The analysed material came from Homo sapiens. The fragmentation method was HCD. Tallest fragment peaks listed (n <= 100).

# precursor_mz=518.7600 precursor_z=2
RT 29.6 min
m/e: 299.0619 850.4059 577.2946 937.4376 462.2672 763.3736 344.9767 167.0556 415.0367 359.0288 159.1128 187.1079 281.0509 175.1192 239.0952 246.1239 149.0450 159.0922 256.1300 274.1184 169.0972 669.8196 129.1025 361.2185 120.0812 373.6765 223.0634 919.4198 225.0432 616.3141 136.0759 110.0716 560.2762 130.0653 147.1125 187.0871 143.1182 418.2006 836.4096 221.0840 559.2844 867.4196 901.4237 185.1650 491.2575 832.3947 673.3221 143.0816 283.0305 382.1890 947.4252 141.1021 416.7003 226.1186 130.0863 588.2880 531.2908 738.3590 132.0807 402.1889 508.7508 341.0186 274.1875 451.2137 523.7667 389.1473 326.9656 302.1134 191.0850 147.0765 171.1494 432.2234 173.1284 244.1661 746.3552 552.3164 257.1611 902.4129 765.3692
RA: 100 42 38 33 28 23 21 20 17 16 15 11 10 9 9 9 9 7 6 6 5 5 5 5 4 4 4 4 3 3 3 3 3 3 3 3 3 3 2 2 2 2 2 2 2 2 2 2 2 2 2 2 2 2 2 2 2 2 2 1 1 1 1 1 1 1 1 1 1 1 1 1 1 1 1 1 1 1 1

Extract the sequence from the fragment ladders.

Taking the precursor at m/z 518.7600 with its charge of 2+, we get a neutral mass of 1035.505 Da.

Here is the y series, read from the C-terminus and starting from water plus a proton (19.018):
y1 175.1192: +156.1014 = R
y2 274.1875: +99.0683 = V
y3 361.2185: +87.0310 = S
y4 462.2672: +101.0487 = T
y5 577.2946: +115.0274 = D
y6 763.3736: +186.0790 = W
y7 850.4059: +87.0323 = S
y8 937.4376: +87.0317 = S
Gap between the last y ion and the whole peptide (MH+): 99.08 = V

The peptide in the match is VSSWDTSVR, at 1035.499 Da by calculation.

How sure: confident, 99%
Assigned peaks: y7 at 850.41 | y5 at 577.29 | y8 at 937.44 | y4 at 462.27 | y6 at 763.37 | a2 at 159.11 | b2 at 187.11 | y1 at 175.12 | int SW-28 at 246.12 | imm. W at 159.09 | b3-18 at 256.13 | int SW at 274.12 | b2-18 at 169.10 | y3 at 361.22 | y6-17(2+) at 373.68 | y8-18 at 919.42 | y5-18 at 559.28 | y7-18 at 832.39 | y6(2+) at 382.19 | y7-18(2+) at 416.70 | y2 at 274.19 | int SWD at 389.15 | int WD at 302.11 | y2-17 at 257.16